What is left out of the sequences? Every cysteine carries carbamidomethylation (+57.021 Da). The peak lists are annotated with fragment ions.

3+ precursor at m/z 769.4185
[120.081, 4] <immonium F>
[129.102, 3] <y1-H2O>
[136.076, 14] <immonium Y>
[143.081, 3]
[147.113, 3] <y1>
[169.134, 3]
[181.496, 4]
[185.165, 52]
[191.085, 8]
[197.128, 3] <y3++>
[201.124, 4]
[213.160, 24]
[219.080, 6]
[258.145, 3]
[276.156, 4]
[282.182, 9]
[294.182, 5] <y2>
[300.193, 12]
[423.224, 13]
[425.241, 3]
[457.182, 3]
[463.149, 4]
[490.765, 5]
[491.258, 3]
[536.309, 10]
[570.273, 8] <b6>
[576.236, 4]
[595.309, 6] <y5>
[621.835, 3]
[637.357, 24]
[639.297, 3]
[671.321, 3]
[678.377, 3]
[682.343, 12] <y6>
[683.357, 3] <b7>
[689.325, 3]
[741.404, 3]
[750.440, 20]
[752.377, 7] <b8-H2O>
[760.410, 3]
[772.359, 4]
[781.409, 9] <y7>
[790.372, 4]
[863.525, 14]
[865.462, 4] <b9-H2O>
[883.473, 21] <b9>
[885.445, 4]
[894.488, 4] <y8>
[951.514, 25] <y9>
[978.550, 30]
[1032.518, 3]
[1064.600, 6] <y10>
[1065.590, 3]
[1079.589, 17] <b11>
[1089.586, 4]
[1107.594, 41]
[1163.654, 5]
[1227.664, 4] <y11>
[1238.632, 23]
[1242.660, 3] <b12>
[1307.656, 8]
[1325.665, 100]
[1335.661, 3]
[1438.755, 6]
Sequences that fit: {"IPGCAALSLPVYIGLVSSDVFK": "confident"}
Molecular formula: C107H172N24O30S
Calculated mass: 2305.2392 Da
Precursor mass error: -2.4 ppm
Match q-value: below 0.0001
Source protein: Rhoptry protein ROP13 (ROP13, A0A125YIL1)
Measured neutral mass: 2305.234 Da
Residues whose order the peaks leave open: I1-A6, S8-L9, P10-V11, S18-D19
Probable second peptide in the scan: VLSMEDLLTLFEK/2 at m/z 769.42, with b2 213.160; y2 276.156; b3 300.193; y3 423.224; y4 536.309; y5 637.357; y6 750.440; y7 863.525; y8 978.550; y9 1107.594; y10 1238.632; y11 1325.665; y12 1438.755

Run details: Sample: Toxoplasma gondii ME49. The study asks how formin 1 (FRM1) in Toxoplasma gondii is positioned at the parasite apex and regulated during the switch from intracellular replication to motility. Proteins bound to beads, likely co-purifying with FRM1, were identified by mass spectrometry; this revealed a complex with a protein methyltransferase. Recorded for this sample: strain: ME49; extract: in-gel tryptic digest. Digestion of the proteins employed trypsin. Tandem mass spectra were obtained on Orbitrap Eclipse.